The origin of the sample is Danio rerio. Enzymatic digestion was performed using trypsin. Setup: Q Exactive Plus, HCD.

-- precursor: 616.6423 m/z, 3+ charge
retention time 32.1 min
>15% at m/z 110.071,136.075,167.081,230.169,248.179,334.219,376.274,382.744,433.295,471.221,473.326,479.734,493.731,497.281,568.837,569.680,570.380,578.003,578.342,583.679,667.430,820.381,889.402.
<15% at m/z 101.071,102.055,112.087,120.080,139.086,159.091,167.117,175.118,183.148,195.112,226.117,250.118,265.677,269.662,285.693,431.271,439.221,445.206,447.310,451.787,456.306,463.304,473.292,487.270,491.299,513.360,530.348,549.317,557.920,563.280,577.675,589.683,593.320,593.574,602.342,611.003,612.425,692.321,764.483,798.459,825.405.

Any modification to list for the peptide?
Yes, record a TMT 6/10/11-plex tag on the N-terminus, oxidation on M2, phosphorylation on S5 and a TMT 6/10/11-plex tag on K11.

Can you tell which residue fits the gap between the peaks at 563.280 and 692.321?
gap=129.041; residue=glutamate (E); residue mass=129.043

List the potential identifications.
1. [TMT6plex]-WM[Oxidation]EQS[Phospho]PPPPPK[TMT6plex]	99%

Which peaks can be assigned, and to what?
imm. Q 101.071, imm. E 102.055, imm. W 159.091, whole tag 230.169, y3²⁺ 285.693, y4²⁺ 334.219, y1 376.274, y5²⁺ 382.744, y6²⁺ 431.271, y2 473.326, b2 563.280, y3 570.380, y4 667.430, b3 692.321, y5 764.483, b4 820.381, b5-H3PO4 889.402

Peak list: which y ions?
y1, y2, y3, y4, y5 and y6.

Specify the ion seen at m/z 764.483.
At m/z 764.483 the ion is y5, which denotes the last 5 residues (PPPPK), charge 1+.

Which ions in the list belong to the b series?
b2, b3 and b4.

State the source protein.
Protein CUSTOS (custos, A9C3N6), residues 108 to 118.